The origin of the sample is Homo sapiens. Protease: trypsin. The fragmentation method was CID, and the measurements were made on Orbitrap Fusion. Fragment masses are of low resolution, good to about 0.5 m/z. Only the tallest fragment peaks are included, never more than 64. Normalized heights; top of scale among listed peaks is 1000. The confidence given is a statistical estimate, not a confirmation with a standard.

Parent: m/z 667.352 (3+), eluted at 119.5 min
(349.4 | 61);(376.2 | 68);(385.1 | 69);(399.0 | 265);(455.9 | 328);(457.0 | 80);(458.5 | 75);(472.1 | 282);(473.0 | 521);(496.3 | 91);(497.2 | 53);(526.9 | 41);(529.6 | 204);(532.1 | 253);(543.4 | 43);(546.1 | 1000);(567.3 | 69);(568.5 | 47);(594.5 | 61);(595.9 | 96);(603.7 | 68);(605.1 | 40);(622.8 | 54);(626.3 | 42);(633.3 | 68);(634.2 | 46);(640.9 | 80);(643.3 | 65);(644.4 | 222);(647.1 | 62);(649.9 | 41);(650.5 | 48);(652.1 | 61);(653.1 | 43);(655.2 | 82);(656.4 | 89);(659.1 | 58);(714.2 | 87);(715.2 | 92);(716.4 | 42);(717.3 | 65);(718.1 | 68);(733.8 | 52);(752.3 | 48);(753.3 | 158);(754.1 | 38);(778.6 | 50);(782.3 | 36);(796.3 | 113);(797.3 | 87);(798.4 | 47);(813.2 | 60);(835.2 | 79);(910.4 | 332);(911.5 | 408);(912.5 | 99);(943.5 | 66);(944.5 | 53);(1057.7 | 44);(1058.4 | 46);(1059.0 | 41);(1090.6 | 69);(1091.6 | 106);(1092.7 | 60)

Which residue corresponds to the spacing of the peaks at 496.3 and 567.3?
The match is alanine (A): gap 71.0, residue mass 71.0.

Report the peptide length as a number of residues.
Peptide length = 15 residues.

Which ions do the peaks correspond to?
  399.0 b5^2 or y7-NH3^2
  455.9 y8^2
  472.1 b6^2
  496.3 y4
  529.6 y9^2
  546.1 b7^2
  567.3 y5
  714.2 y6
  717.3 b10^2
  753.3 b11^2
  796.3 b5
  910.4 y8
  943.5 b6
  1090.6 b7

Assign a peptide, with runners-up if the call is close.
  (+229.16)-HC(+57.02)LGVFFPVFAYASR: very strong, 99%

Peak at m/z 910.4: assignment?
Assignment for m/z 910.4: y8, i.e. the last 8 residues (PVFAYASR), charge 1+.

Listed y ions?
y4, y5, y6, y8 and y9.

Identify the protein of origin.
Condensin complex subunit 3 (NCAPG, Q9BPX3), residues 750 to 764.